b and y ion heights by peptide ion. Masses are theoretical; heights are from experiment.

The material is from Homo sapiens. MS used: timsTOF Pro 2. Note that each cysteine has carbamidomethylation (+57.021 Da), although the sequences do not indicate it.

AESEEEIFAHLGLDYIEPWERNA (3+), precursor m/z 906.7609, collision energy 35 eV
201.087   23 (b2)
288.119   35 (b3)
360.199   36 (y3)
386.690   58 (y6²⁺)
451.212   34 (y7²⁺)
489.242   33 (y4)
507.754   24 (y8²⁺)
546.204   28 (b5)
572.251   32 (b10²⁺)
589.285   43 (y9²⁺)
628.793   26 (b11²⁺)
646.799   26 (y10²⁺)
657.304   34 (b12²⁺)
675.247   9 (b6)
675.321   25 (y5)
713.846   29 (b13²⁺)
771.360   35 (b14²⁺)
772.374   100 (y6)
788.331   14 (b7)
788.394   27 (y13²⁺)
852.891   14 (b15²⁺)
856.923   18 (y14²⁺)
892.442   45 (y15²⁺)
901.416   48 (y7)
909.433   61 (b16²⁺)
935.399   25 (b8)
965.976   47 (y16²⁺)
973.955   56 (b17²⁺)
1006.436   7 (b9)
1014.500   24 (y8)
1022.518   36 (y17²⁺)
1087.039   31 (y18²⁺)
1115.521   26 (b19²⁺)
1151.561   27 (y19²⁺)
1177.564   23 (y9)
1256.579   13 (b11)
1259.598   64 (y21²⁺)
1292.591   14 (y10)
1313.601   14 (b12)
1426.685   15 (b13)
1541.712   11 (b14)

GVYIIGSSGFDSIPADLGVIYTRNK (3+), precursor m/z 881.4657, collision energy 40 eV
320.160   48 (b3)
433.245   76 (b4)
447.264   20 (y7²⁺)
518.305   23 (y4)
546.329   17 (b5)
603.350   57 (b6)
673.875   26 (y12²⁺)
681.368   3 (y5)
690.382   34 (b7)
730.417   32 (y13²⁺)
773.933   32 (y14²⁺)
777.414   16 (b8)
794.452   23 (y6)
831.446   20 (y15²⁺)
904.981   21 (y16²⁺)
933.491   53 (y17²⁺)
977.007   22 (y18²⁺)
1020.523   58 (y19²⁺)
1049.034   100 (y20²⁺)
1096.531   34 (b11)
1105.576   25 (y21²⁺)
1162.118   22 (y22²⁺)
1296.647   23 (b13)
1346.743   23 (y12)
1459.827   7 (y13)

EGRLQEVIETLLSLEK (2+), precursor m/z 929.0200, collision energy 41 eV
276.155   58 (y2)
389.239   57 (y3)
476.271   64 (y4)
589.356   44 (y5)
702.440   9 (y6)
713.358   100 (b6)
803.487   54 (y7)
812.426   48 (b7)
932.530   29 (y8)
1045.614   52 (y9)
1054.553   39 (b9)
1268.684   60 (b11)
1381.769   75 (b12)
1401.784   64 (y12)
1468.801   83 (b13)

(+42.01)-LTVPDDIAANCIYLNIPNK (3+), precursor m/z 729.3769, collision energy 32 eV
585.336   100 (y5)
624.824   44 (y10²⁺)
695.861   67 (y12²⁺)
752.403   74 (y13²⁺)
809.917   36 (y14²⁺)
915.956   66 (y16²⁺)
1212.557   37 (b11)

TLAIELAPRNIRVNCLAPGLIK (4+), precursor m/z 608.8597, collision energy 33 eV
215.139   60 (b2)
260.197   49 (y2)
286.176   63 (b3)
483.293   58 (b9²⁺)
527.355   19 (y5)
540.314   78 (b10²⁺)
596.856   89 (b11²⁺)
598.392   38 (y6)
641.387   44 (b6)
711.476   35 (y7)
724.441   100 (b13²⁺)
734.427   48 (y13²⁺)
1084.618   28 (y10)
1087.117   4 (b20²⁺)
1447.874   14 (b13)

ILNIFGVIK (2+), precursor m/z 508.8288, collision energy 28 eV
227.175   5 (b2)
260.197   12 (y2)
341.218   10 (b3)
359.265   1 (y3)
416.287   17 (y4)
563.355   35 (y5)
601.371   5 (b5)
658.392   10 (b6)
676.439   14 (y6)
790.482   100 (y7)
870.545   7 (b8)
903.566   40 (y8)

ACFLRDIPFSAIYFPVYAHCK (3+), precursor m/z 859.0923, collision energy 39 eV
437.716   96 (y7²⁺)
438.723   81 (b7²⁺)
511.250   72 (y8²⁺)
592.781   83 (y9²⁺)
648.329   78 (b5)
649.324   48 (y10²⁺)
678.303   69 (y5)
696.361   89 (b12²⁺)
763.356   46 (b6)
777.371   52 (y6)
850.419   100 (y14²⁺)
851.427   51 (b14²⁺)
874.424   44 (y7)
876.440   60 (b7)
1021.492   56 (y8)
1135.067   46 (b19²⁺)
1184.556   45 (y9)
1278.630   41 (b11)
1297.640   22 (y10)
1391.714   40 (b12)

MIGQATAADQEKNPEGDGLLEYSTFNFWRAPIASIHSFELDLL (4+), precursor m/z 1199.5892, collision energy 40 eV
360.213   77 (y3)
473.297   70 (y4)
622.830   57 (y11²⁺)
679.822   79 (b13²⁺)
744.371   47 (b8)
749.408   72 (y6)
792.870   58 (b15²⁺)
907.405   38 (b18²⁺)
963.947   65 (b19²⁺)
973.499   32 (y8)
1020.489   6 (b20²⁺)
1065.062   100 (y18²⁺)
1189.121   70 (y20²⁺)
1358.637   28 (b13)
1378.690   32 (y23²⁺)
1491.774   32 (y25²⁺)
1520.284   31 (y26²⁺)

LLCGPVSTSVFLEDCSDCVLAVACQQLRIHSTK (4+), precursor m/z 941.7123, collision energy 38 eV
387.206   28 (b3)
444.228   25 (b4)
472.251   18 (y4)
541.280   15 (b5)
640.349   23 (b6)
671.356   38 (y11²⁺)
720.891   26 (y12²⁺)
727.381   9 (b7)
756.409   7 (y13²⁺)
812.951   18 (y14²⁺)
828.428   17 (b8)
915.460   16 (b9)
942.501   56 (y16²⁺)
1000.014   21 (y17²⁺)
1014.529   18 (b10)
1043.530   26 (y18²⁺)
1123.546   28 (y19²⁺)
1161.597   22 (b11)
1181.059   100 (y20²⁺)
1245.580   28 (y21²⁺)
1274.681   13 (b12)
1302.122   24 (y22²⁺)
1375.657   20 (y23²⁺)
1425.191   22 (y24²⁺)
1518.751   10 (b14)
1612.281   11 (y28²⁺)

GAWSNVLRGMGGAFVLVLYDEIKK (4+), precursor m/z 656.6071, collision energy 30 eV
315.145   86 (b3)
442.741   79 (b8²⁺)
504.292   44 (y8²⁺)
517.334   79 (y4)
615.289   30 (b6)
632.361   21 (y5)
719.421   96 (y12²⁺)
747.932   100 (y13²⁺)
752.380   7 (b15²⁺)
776.443   84 (y14²⁺)
795.425   45 (y6)
841.963   64 (y15²⁺)
908.509   97 (y7)
1007.577   38 (y8)
1072.536   59 (b10)
1120.661   61 (y9)
1129.557   43 (b11)
1219.730   39 (y10)

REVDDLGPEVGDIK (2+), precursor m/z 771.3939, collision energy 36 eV
260.197   68 (y2)
385.219   46 (b3)
432.245   77 (y4)
500.246   30 (b4)
531.314   65 (y5)
615.273   100 (b5)
728.357   14 (b6)
785.379   43 (b7)
814.430   80 (y8)
927.515   20 (y9)
1011.474   36 (b9)
1042.542   57 (y10)
1110.543   57 (b10)
1157.568   23 (y11)
1167.564   7 (b11)
1282.591   29 (b12)
1395.675   6 (b13)

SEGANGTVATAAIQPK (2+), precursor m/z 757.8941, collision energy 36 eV
244.166   48 (y2)
274.103   100 (b3)
345.140   76 (b4)
459.183   64 (b5)
485.308   42 (y4)
516.205   54 (b6)
556.345   48 (y5)
728.430   13 (y7)
799.467   56 (y8)
1056.605   41 (y11)
1170.648   45 (y12)
1368.675   21 (b15)